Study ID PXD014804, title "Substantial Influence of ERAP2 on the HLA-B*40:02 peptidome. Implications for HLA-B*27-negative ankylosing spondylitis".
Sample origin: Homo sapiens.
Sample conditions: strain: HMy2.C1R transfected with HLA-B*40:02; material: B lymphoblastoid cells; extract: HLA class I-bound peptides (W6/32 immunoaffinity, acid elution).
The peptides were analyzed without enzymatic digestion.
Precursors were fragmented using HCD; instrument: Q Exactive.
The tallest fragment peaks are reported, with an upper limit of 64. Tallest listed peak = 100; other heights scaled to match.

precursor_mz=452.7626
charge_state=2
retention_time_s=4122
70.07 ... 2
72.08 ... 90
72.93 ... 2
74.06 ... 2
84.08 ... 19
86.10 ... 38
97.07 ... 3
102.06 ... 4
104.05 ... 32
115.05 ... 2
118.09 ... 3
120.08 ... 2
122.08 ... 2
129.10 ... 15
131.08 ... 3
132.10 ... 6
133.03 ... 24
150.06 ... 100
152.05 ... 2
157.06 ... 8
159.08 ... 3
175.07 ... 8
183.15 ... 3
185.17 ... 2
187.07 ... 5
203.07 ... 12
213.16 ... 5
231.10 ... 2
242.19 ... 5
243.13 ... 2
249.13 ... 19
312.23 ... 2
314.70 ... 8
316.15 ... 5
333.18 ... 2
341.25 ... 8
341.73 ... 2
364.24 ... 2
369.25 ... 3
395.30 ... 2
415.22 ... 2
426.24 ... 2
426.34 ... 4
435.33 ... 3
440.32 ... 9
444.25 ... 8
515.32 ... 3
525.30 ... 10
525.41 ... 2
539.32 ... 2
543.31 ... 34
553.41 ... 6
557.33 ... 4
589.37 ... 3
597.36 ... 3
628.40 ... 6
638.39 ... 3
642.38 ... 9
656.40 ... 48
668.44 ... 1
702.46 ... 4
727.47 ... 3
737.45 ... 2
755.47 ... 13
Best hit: SDLKVIVM
Posterior probability: 99%
Precursor error: +0.8 ppm; Intensity explained: 77%; Bonds covered: 6 of 7; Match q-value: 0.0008; From protein: ATP-dependent RNA helicase DHX15 (DHX15, O43143); Species: Homo sapiens; Precursor neutral mass: 903.511 Da
Ion assignments: [(150.06, "y1+"), (249.13, "y2+"), (589.37, "y5+"), (702.46, "y6+"), (203.07, "b2+"), (316.15, "b3+"), (444.25, "b4+"), (543.31, "b5+"), (656.40, "b6+"), (755.47, "b7+"), (426.24, "b4-H2O+"), (525.30, "b5-H2O+"), (638.39, "b6-H2O+"), (737.45, "b7-H2O+"), (175.07, "a2+"), (515.32, "a5+"), (628.40, "a6+"), (727.47, "a7+"), (185.17, "VI-CO internal"), (213.16, "VI internal"), (242.19, "LK internal"), (312.23, "VIV internal"), (341.25, "LKV internal"), (440.32, "KVIV internal"), (72.08, "imm. V"), (84.08, "imm. K-NH3"), (86.10, "imm. L/I"), (104.05, "imm. M")]